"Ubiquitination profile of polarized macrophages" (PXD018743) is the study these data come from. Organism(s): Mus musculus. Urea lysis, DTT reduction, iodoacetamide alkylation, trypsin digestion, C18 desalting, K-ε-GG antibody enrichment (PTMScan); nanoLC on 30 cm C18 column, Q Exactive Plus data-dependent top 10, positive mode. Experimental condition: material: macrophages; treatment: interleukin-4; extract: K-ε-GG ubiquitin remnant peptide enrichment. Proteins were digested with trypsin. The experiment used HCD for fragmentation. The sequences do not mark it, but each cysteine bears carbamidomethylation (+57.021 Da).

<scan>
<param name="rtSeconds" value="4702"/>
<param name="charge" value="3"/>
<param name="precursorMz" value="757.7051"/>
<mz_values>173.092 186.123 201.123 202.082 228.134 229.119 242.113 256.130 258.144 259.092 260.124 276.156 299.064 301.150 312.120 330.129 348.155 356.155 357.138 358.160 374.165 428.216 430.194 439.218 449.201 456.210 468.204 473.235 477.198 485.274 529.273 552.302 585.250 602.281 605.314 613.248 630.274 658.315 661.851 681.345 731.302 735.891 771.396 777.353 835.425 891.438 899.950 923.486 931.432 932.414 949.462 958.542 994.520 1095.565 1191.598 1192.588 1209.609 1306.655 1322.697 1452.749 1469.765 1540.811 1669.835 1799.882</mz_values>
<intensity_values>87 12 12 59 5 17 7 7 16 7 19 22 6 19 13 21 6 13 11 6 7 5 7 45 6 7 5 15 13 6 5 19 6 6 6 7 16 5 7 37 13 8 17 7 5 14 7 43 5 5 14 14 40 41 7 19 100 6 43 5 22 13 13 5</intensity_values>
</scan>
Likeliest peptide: TASNVEEAFINTAK[+114.0429]EIYEK [probable]
Mods: a diglycine remnant of ubiquitin on K14; Molecular formula: C99H155N25O36; Source protein: Ras-related protein Rab-2A (Rab2a, P53994); Position in protein: 152-170; Organism: Mus musculus
Assignments: 276.156 [y2], 439.218 [y3], 552.302 [y4], 681.345 [y5], 923.486 [y6], 994.520 [y7], 1095.565 [y8], 1209.609 [y9], 605.314 [y9++], 1322.697 [y10], 661.851 [y10++], 1469.765 [y11], 1540.811 [y12], 1669.835 [y13], 835.425 [y13++], 899.950 [y14++], 173.092 [b2], 260.124 [b3], 374.165 [b4], 473.235 [b5], 602.281 [b6], 258.144 [y2-H2O], 1191.598 [y9-H2O], 1192.588 [y9-NH3], 1452.749 [y11-NH3], 891.438 [y14-NH3++], 242.113 [b3-H2O], 356.155 [b4-H2O], 357.138 [b4-NH3], 456.210 [b5-NH3], 585.250 [b6-NH3], 201.123 [VE-CO internal], 202.082 [SN internal], 228.134 [IN internal], 229.119 [VE internal], 259.092 [EE internal], 301.150 [SNV internal], 312.120 [EEA-H2O internal], 330.129 [EEA internal], 348.155 [EAF internal], 358.160 [VEE internal], 430.194 [SNVE internal], 477.198 [EEAF internal], 485.274 [K[+114.0429]EI internal], 529.273 [NTAK[+114.0429] internal]